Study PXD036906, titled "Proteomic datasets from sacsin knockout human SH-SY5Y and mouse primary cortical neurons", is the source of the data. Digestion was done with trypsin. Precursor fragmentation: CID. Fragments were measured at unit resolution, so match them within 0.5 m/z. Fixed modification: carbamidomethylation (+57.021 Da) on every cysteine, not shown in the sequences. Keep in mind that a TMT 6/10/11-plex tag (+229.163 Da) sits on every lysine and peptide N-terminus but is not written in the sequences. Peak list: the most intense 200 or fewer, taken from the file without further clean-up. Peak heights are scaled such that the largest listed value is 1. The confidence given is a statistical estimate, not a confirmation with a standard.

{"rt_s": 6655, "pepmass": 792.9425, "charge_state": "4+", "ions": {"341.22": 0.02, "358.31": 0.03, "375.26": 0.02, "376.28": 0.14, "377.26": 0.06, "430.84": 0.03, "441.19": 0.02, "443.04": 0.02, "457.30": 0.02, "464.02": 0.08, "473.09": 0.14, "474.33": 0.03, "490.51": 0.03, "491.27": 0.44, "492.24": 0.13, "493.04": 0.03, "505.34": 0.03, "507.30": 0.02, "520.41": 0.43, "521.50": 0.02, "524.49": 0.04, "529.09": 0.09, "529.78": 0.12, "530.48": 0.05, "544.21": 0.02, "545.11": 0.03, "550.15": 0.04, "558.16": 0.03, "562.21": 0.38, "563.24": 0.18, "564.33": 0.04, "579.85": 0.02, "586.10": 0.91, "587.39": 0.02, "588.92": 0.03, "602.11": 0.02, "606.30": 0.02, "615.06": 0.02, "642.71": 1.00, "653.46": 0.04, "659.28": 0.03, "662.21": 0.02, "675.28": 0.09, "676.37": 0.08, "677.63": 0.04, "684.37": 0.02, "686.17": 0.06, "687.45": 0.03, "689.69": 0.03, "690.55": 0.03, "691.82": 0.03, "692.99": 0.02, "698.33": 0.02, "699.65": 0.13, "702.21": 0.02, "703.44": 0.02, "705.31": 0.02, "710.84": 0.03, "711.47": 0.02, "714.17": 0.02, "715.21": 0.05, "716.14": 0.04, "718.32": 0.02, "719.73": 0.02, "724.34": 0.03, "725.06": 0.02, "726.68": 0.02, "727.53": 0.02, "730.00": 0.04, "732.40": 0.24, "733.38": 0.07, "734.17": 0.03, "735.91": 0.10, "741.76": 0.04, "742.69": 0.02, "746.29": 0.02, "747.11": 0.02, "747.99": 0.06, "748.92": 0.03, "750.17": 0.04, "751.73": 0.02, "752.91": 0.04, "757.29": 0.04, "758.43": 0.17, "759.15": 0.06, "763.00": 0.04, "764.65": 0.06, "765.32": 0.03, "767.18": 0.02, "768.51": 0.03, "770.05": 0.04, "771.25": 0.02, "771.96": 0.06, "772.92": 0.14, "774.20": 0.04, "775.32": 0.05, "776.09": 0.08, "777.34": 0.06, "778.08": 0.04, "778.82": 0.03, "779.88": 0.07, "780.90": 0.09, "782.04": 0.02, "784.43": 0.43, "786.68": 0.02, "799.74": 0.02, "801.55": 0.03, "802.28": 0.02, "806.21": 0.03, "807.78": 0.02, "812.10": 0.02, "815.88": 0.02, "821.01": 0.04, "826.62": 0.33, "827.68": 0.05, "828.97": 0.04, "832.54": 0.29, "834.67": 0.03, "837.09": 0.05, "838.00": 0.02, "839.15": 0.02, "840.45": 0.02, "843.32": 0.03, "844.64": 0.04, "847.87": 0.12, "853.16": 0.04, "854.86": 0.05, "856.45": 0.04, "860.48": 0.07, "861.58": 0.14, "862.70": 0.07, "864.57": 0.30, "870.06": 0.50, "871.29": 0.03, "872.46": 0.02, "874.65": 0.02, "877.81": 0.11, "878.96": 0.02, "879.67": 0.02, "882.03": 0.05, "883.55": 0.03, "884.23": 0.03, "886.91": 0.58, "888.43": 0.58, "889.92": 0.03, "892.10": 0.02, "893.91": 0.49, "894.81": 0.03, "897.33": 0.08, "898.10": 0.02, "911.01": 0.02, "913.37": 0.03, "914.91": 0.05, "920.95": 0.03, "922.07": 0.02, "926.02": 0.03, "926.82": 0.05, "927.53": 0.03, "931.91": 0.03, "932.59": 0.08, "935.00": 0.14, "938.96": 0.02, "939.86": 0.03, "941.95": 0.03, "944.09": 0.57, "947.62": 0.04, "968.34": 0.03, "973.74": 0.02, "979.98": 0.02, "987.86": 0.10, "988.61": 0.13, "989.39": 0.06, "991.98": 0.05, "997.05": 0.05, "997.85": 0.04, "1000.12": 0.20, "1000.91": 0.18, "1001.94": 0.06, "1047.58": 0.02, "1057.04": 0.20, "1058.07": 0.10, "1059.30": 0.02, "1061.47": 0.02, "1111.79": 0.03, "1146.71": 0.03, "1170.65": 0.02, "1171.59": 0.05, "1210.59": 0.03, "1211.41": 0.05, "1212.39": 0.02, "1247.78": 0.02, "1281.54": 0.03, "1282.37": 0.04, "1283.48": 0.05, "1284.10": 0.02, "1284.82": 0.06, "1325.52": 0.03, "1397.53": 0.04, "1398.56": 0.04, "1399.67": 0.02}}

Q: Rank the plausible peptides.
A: EENIQTLLINPNIATVQTSQGLADK
Match confidence: secure

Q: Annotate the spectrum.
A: y1 376.28; y2 491.27; y2 M+1 492.24; y3 562.21; y3 M+1 563.24; y4 675.28; y5 732.40; y5 M+1 733.38; y13++ 780.90; y6 860.48; b13++ 861.58; y15++ 886.91; y16-NH3++ or y16-H2O++ 935.00; y17++ 1000.12; y18++ 1057.04